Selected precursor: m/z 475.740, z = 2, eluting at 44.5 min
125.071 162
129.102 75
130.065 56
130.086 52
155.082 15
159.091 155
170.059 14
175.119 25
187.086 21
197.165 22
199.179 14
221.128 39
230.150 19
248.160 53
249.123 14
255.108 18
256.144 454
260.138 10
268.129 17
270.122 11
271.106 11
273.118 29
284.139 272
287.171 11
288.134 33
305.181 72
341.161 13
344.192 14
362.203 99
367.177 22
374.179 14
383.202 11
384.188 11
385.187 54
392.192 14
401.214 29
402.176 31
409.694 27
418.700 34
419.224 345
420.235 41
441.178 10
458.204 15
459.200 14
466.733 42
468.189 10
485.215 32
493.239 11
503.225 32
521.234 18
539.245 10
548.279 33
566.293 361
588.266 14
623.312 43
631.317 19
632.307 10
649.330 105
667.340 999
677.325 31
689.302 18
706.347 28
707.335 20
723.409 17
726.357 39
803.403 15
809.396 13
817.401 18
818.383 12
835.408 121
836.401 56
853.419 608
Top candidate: PWTFGGGTK
Confidence: near certain
Chemical formula: C45H63N11O12
Calculated mass: 949.4658 Da
Matched intensity: 80%
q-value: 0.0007
Neutral mass: 949.465 Da
Specificity: one end was not made by the enzyme
Order not fixed by the main ion series: T8-K9
Ion assignments:
mz,ion
129.102,y1-H2O
130.086,y1-NH3
159.091,imm. W
221.128,int. TF-CO
230.150,y2-H2O
248.160,y2
249.123,int. TF
256.144,a2
260.138,int. WT-CO
270.122,int. WT-H2O
273.118,int. GGGT
284.139,b2
287.171,y3-H2O
288.134,int. WT
305.181,y3
344.192,y4-H2O
362.203,y4
367.177,b3-H2O
385.187,b3
401.214,y5-H2O
418.700,y8-NH3++
419.224,y5
466.733,parent-H2O++
548.279,y6-H2O
566.293,y6
649.330,y7-H2O
667.340,y7
835.408,y8-H2O
853.419,y8

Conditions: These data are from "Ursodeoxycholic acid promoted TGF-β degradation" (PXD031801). Species of origin: Mus musculus. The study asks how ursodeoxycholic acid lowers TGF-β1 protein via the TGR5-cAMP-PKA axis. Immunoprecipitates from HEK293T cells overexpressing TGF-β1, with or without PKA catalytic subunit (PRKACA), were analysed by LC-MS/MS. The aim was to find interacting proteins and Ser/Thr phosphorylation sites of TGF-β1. Proteins were digested with trypsin. The spectra come from Orbitrap Fusion Lumos, and fragmentation was by HCD.